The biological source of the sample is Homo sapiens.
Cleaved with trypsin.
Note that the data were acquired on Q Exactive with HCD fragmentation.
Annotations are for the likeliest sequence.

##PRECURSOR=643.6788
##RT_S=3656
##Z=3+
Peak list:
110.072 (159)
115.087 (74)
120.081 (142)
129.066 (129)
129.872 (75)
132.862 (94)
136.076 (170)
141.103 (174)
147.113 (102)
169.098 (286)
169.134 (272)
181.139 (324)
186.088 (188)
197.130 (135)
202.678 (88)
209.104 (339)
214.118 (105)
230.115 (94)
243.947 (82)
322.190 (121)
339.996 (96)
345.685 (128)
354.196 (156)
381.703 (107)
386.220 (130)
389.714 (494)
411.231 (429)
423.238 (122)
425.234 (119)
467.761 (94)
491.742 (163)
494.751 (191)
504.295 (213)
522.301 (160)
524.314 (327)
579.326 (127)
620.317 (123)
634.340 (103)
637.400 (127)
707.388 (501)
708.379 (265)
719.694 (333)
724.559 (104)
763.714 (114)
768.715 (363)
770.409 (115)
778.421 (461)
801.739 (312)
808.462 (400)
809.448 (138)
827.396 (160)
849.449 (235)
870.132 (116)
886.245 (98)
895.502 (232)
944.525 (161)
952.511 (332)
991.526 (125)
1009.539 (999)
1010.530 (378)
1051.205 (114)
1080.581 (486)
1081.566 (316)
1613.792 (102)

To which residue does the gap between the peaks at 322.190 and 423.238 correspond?
Gap 101.048: threonine (T), residue mass 101.048.

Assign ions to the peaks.
| m/z | ion |
|---|---|
| 110.072 | immonium H |
| 129.066 | internal-AG |
| 181.139 | y1 |
| 186.088 | internal-GQ |
| 209.104 | b2 |
| 214.118 | internal-AAA |
| 322.190 | b3 |
| 345.685 | b7-NH3²⁺ |
| 354.196 | b7²⁺ |
| 389.714 | b8²⁺ |
| 411.231 | y3 |
| 423.238 | b4 |
| 425.234 | b9²⁺ |
| 467.761 | y9-H2O²⁺ |
| 504.295 | b5-H2O |
| 522.301 | b5 |
| 524.314 | y4 |
| 579.326 | b6 |
| 637.400 | y5 |
| 707.388 | b7 |
| 778.421 | b8 |
| 808.462 | y7 |
| 849.449 | b9 |
| 895.502 | y8 |
| 952.511 | y9 |
| 991.526 | y10-H2O |
| 1009.539 | y10 |
| 1080.581 | y11 |

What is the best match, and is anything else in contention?
AHLTVGQAAAGGSGNLLTER[Label:13C(6)]
Estimated confidence: 99%

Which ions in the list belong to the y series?
y1, y3, y4, y5, y7, y8, y9, y10 and y11.

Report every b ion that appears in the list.
b2, b3, b4, b5, b6, b7, b8 and b9.

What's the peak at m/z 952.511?
For m/z 952.511, the assignment is y9: the last 9 residues (GSGNLLTER), charge 1+.

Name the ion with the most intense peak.
m/z 1009.539 corresponds to y10, i.e. the last 10 residues (GGSGNLLTER), charge 1+.